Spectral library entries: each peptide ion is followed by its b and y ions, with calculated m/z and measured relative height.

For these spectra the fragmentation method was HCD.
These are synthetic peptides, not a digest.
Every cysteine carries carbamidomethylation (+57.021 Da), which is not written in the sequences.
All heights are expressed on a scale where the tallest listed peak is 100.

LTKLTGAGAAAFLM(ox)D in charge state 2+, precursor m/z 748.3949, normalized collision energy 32
134.045, 0.6% y1+
215.139, 4.3% b2+
281.080, 100.0% y2+
343.234, 6.4% b3+
394.164, 34.7% y3+
407.245, 3.0% b9++
442.764, 7.4% b10++
456.318, 11.5% b4+
478.282, 6.6% b11++
541.233, 8.3% y4+
551.816, 3.3% b12++
557.366, 6.1% b5+
608.358, 1.0% b13++
612.270, 2.9% y5+
614.387, 2.4% b6+
641.329, 0.9% y13++
683.307, 1.7% y6+
685.424, 5.4% b7+
811.365, 0.6% y8+
813.483, 5.5% b9+
884.520, 7.6% b10+
939.424, 1.2% y10+
955.557, 18.7% b11+
1102.625, 17.6% b12+
1215.710, 5.9% b13+
1281.651, 1.0% y13+
1382.698, 0.5% y14+

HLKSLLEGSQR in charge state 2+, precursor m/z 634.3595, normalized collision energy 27
175.119, 4.7% y1+
251.150, 97.1% b2+
379.245, 9.2% b3+
447.231, 10.5% y4+
466.277, 3.0% b4+
509.288, 10.8% y9++
565.830, 19.6% y10++
576.274, 7.2% y5+
579.361, 2.9% b5+
689.358, 15.1% y6+
692.445, 5.1% b6+
802.442, 10.6% y7+
821.488, 6.5% b7+
889.474, 51.3% y8+
1017.569, 100.0% y9+
1130.653, 17.8% y10+

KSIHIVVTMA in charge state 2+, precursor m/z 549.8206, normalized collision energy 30
216.134, 4.3% b2+
221.095, 83.3% y2+
290.184, 5.7% b5++
322.143, 27.4% y3+
329.218, 5.6% b3+
339.719, 26.6% b6++
389.253, 39.8% b7++
421.212, 6.4% y4+
439.777, 79.1% b8++
466.277, 24.0% b4+
505.297, 32.4% b9++
579.361, 43.3% b5+
678.430, 43.8% b6+
777.498, 59.3% b7+
878.546, 100.0% b8+
1009.586, 12.6% b9+

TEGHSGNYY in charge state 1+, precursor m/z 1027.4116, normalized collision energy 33
345.145, 8.3% y2+
425.178, 100.0% b4+
512.210, 76.0% b5+
569.231, 32.9% b6+
683.274, 77.5% b7+
740.300, 35.8% y6+
797.321, 45.9% y7+
846.338, 58.9% b8+

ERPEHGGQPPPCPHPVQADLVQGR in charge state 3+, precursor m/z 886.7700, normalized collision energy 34
175.119, 8.7% y1+
232.140, 8.0% y2+
286.151, 9.7% b2+
360.199, 6.5% y3+
446.207, 56.2% b8++
494.733, 29.5% b9++
541.801, 7.0% y10++
543.260, 12.5% b10++
572.352, 35.1% y5+
671.802, 7.4% b12++
687.378, 6.8% y6+
758.416, 14.4% y7+
788.857, 9.5% b14++
835.925, 16.7% y15++
884.452, 10.9% y16++
886.474, 83.4% y8+
886.918, 14.5% b16++
891.407, 76.2% b8+
985.543, 10.0% y9+
988.460, 9.7% b9+
1082.595, 100.0% y10+
1219.654, 7.0% y11+
1316.707, 20.8% y12+
1342.596, 8.3% b12+
1573.790, 7.0% y14+

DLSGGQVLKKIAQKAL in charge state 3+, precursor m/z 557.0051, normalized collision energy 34
132.102, 6.1% y1+
203.139, 3.9% y2+
229.118, 32.3% b2+
316.150, 3.6% b3+
331.234, 10.8% y3+
386.258, 1.3% y7++
450.305, 1.0% y8++
459.293, 3.1% y4+
506.848, 1.2% y9++
530.330, 6.7% y5+
556.382, 2.1% y10++
643.414, 4.0% y6+
648.922, 7.0% y12++
677.432, 24.0% y13++
720.948, 100.0% y14++
771.509, 4.8% y7+
899.604, 4.4% y8+
1012.688, 6.2% y9+

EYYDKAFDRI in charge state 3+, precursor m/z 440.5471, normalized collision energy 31
132.102, 7.3% y1+
288.203, 18.5% y2+
375.219, 27.0% y6++
403.230, 28.3% y3+
432.732, 23.6% y7++
514.264, 25.4% y8++
550.298, 60.2% y4+
595.796, 2.3% y9++
621.336, 100.0% y5+
749.430, 20.4% y6+
864.457, 18.9% y7+

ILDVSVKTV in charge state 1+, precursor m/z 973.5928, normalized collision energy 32
227.175, 16.2% b2+
342.202, 100.0% b3+
347.229, 60.8% y3+
441.271, 24.3% b4+
446.297, 14.8% y4+
528.303, 33.8% b5+
533.329, 17.9% y5+
632.398, 11.5% y6+
856.514, 33.7% b8+

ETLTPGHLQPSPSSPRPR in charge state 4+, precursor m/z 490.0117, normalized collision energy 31
175.119, 1.3% y1+
231.098, 3.1% b2+
398.725, 6.7% y7++
442.241, 1.3% y8++
453.581, 20.9% y12+++
472.588, 11.2% y13+++
490.767, 35.9% y9++
504.939, 100.0% y14+++
538.622, 25.8% y15+++
542.282, 1.7% b5+
554.797, 13.1% y10++
576.316, 1.2% y16+++
609.999, 1.6% y17+++
611.339, 21.8% y11++
679.868, 1.8% y12++
708.379, 5.9% y13++
756.905, 6.5% y14++

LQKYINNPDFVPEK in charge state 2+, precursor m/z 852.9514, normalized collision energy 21
242.150, 25.4% b2+
370.245, 8.3% b3+
373.208, 100.0% y3+
472.277, 8.3% y4+
533.308, 15.0% b4+
619.345, 19.7% y5+
646.392, 7.1% b5+
732.380, 72.5% y12++
760.435, 6.2% b6+
831.425, 22.4% y7+
874.478, 14.7% b7+
945.468, 7.7% y8+
1059.510, 28.3% y9+
1086.558, 7.8% b9+
1172.595, 22.2% y10+
1233.626, 5.4% b10+
1332.695, 56.9% b11+
1335.658, 35.2% y11+
1463.753, 6.5% y12+

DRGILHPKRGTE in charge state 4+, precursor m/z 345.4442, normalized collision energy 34
148.060, 26.2% y1+
272.135, 19.8% b2+
329.157, 55.1% b3+
344.193, 63.8% y6++
412.722, 31.1% y7++
421.914, 7.2% y11+++
442.241, 67.2% b4+
469.264, 9.4% y8++
555.325, 100.0% b5+
590.326, 22.7% y5+
687.378, 87.9% y6+
692.384, 7.9% b6+

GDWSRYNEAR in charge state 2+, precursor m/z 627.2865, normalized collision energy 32
175.119, 21.8% y1+
246.156, 54.9% y2+
359.135, 2.2% b3+
375.199, 2.1% y3+
448.223, 3.8% y7++
489.242, 3.6% y4+
541.262, 100.0% y8++
602.268, 2.9% b5+
652.305, 10.4% y5+
879.374, 9.6% b7+
1008.417, 30.7% b8+
1079.454, 6.6% b9+